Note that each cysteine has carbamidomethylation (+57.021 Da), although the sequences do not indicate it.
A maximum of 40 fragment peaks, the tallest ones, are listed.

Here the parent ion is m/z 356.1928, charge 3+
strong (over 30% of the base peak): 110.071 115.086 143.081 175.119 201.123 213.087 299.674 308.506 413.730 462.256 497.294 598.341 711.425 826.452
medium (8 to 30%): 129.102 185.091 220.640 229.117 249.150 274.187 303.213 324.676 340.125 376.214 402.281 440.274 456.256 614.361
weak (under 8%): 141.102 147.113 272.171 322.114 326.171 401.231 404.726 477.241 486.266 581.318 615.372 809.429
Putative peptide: LSDHPDVRK
How sure: 0.99
Close rivals: -
Modifications: none
Formula: C45H75N15O15
Monoisotopic mass: 1065.5567 Da
Precursor error: -0.1 ppm
Bond coverage: 7 of 8
From protein: Cytosolic 10-formyltetrahydrofolate dehydrogenase (Aldh1l1, Q8R0Y6)
Species: Mus musculus
Residues the ladder does not order: P5-D6
Peak labels: 147.11 = y1 | 303.21 = y2 | 402.28 = y3 | 614.36 = y5 | 376.21 = y6²⁺ | 477.24 = y8²⁺ | 201.12 = b2 | 129.10 = y1-H2O | 110.07 = H immonium
Probable co-eluting peptide: AAPDITGHKR/3 at m/z 355.86, with 143.08 = b2 | 175.12 = y1 | 440.27 = y3 | 497.29 = y4 | 598.34 = y5 | 711.43 = y6 | 826.45 = y7

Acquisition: The material is from Mus musculus. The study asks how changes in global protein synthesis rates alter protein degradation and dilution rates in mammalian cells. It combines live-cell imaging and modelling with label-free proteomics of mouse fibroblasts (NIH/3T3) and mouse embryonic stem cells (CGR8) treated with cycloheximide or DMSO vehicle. The digestion used trypsin. The fragmentation method was HCD, and the measurements were made on Orbitrap Exploris 480.